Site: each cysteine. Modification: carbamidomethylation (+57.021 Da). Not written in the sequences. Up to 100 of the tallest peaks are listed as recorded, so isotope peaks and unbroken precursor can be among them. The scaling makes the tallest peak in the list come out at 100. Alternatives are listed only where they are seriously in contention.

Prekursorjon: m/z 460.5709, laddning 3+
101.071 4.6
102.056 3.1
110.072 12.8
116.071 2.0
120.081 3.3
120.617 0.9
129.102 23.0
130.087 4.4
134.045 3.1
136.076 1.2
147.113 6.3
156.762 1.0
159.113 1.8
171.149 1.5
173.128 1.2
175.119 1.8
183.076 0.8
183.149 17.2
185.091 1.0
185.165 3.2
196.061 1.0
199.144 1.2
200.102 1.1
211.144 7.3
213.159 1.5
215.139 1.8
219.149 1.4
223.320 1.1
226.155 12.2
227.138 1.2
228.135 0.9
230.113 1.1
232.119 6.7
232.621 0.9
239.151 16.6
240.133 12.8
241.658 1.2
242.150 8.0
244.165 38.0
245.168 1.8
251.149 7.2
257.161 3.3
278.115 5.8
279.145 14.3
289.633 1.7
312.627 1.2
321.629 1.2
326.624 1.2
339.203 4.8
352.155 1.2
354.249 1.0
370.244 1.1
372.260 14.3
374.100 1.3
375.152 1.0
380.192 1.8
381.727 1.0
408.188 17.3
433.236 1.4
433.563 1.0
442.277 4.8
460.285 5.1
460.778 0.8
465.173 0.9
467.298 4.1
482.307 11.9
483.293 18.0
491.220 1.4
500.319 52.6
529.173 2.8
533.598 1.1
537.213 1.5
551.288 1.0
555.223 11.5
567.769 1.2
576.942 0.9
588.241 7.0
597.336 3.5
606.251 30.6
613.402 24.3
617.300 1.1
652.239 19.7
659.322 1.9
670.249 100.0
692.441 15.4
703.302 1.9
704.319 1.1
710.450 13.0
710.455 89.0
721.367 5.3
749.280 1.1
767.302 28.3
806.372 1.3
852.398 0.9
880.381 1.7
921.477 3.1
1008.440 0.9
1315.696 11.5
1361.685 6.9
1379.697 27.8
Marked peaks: 101.071 is imm. Q | 102.056 is imm. E | 110.072 is imm. H | 129.102 is y1-H2O | 130.087 is y1-NH3 | 147.113 is y1 | 183.149 is int PL-CO | 211.144 is int PL | 226.155 is y2-H2O | 227.138 is y2-NH3 | 242.150 is y4-NH3^2 | 244.165 is y2 | 245.168 is y2 M+1 | 251.149 is a2 | 257.161 is int QK | 278.115 is b4^2 | 279.145 is b2 | 326.624 is b5-H2O^2 | 339.203 is int PLQ | 354.249 is y3-H2O | 370.244 is int LQK | 372.260 is y3 | 375.152 is b6-H2O^2 | 380.192 is a3 | 408.188 is b3 | 467.298 is int PLQK | 482.307 is y4-H2O | 483.293 is y4-NH3 | 500.319 is y4 | 529.173 is int HEM(ox)D | 537.213 is b4-H2O | 551.288 is y9^2 | 555.223 is b4 | 606.251 is b5-CH4SO | 613.402 is y5 | 617.300 is b10^2 | 652.239 is b5-H2O | 670.249 is b5 | 703.302 is b6-CH4SO | 710.455 is y6 | 767.302 is b6 | 880.381 is b7 | 1008.440 is b8 | 1379.697 is p
Best match: (fo)-LHEM(ox)DPLQKPK
Chance of being right: 0.90
Formula: C60H98N16O19S | Calculated mass: 1378.6915 Da | Neutral mass: 1378.691 Da

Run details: Material from Arabidopsis thaliana was analysed. Recorded for this sample: strain: Col-0; material: root; treatment: biotin 150 µM, 1 h; extract: streptavidin pull-down of biotinylated proteins. The enzyme used for digestion was trypsin. Analysis was carried out on Q Exactive HF. Fragment m/z values are singly charged equivalents where a charge could be assigned, and as recorded otherwise.